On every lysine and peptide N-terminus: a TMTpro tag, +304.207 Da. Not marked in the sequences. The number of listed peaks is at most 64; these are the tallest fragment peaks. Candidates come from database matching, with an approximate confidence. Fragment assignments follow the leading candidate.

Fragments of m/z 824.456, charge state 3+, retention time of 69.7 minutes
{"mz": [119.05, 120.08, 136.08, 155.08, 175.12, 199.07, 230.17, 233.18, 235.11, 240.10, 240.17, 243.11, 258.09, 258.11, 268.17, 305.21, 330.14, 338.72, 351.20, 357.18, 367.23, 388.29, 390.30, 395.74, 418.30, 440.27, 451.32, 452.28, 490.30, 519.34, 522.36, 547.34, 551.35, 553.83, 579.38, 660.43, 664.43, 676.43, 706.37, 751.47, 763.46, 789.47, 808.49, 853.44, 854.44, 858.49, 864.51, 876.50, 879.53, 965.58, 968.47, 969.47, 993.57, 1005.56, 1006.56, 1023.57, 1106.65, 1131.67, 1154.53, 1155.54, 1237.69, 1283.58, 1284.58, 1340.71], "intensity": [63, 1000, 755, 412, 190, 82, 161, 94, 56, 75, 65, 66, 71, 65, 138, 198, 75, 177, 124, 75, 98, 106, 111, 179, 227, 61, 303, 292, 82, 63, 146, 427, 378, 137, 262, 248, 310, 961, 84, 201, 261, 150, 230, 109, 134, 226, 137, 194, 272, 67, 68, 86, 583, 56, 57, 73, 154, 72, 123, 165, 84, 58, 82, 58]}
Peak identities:
immonium F: 120.08
internal PG: 155.08
internal GAN: 243.11
internal CPG: 258.09
internal PGL: 268.17
intact tag: 305.21
internal SGAN: 330.14
y4++: 338.72
y1: 451.32
b1: 452.28
y2: 522.36
b2: 551.35
y3: 579.38
b3: 664.43
y4: 676.43
b4: 751.47
y5: 763.46
b5: 808.49
y6: 864.51
b6: 879.53
a7: 965.58
b7: 993.57
b8: 1106.65
y9: 1131.67
b9: 1237.69
b10: 1340.71
Candidate peptides:
1. FVLSGANIMCPGLTSPGAK - 99%
Mods: only the fixed ones

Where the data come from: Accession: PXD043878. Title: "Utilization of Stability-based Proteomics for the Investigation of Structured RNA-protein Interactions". Taxon: Homo sapiens. Sample details: strain: LNCaP; material: nuclear lysate. Enzyme: trypsin. Instrument used: Orbitrap Exploris 480. Fragmentation used: HCD.